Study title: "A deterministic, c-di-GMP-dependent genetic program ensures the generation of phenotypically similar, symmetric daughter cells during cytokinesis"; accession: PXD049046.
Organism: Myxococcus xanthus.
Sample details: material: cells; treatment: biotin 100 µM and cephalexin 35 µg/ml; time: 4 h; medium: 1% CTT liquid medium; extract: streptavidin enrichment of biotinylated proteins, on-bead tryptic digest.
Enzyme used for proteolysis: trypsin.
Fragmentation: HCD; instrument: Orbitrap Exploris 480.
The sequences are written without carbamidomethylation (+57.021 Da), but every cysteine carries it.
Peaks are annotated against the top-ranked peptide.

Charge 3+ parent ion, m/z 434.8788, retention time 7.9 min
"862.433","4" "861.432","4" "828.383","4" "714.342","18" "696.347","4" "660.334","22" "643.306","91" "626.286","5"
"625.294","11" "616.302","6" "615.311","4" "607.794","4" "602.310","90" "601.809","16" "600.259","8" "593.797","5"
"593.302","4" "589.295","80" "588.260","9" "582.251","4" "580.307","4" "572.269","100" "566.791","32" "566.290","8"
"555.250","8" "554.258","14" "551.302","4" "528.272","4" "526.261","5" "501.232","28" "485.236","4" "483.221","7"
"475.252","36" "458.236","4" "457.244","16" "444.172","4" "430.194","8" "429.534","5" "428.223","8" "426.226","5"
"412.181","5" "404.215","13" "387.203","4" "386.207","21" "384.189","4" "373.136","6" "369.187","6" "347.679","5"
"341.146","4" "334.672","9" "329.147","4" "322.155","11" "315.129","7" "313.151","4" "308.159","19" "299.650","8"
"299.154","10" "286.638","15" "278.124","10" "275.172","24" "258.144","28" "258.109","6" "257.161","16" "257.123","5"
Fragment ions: y2 +QK = 275.172, y3 +E = 404.215, y4 +A = 475.252, y5 +N = 589.295, y6 +A = 660.334, y12++ = 616.302, b5 = 457.244, b6 +D = 572.269, b6++ = 286.638, b7 +A = 643.306, b7++ = 322.155, b8 +A = 714.342, b9 +N = 828.383, y2-H2O = 257.161, y2-NH3 = 258.144, y3-H2O = 386.207, y12-NH3++ = 607.794, b6-H2O = 554.258, b6-NH3++ = 278.124, b7-H2O = 625.294, b7-H2O++ = 313.151, a7 = 615.311, internal AAN = 257.123, internal EQ = 258.109, internal NAE = 315.129, internal AEQ = 329.147, internal GEDA = 373.136, internal KGED = 430.194
Candidates:
#1 AAKGEDAANAEQK	very high, 99%
Modified residues: none
Cleavages seen: 8 of 12
Source protein: Isocitrate dehydrogenase [NADP] (BHS09_17410, A0AAE6KSS2)
Position in protein: 264-276
Taxon: Myxococcus xanthus
Neutral mass: 1301.615 Da
Residues whose order the peaks leave open: A2-E5, Q12-K13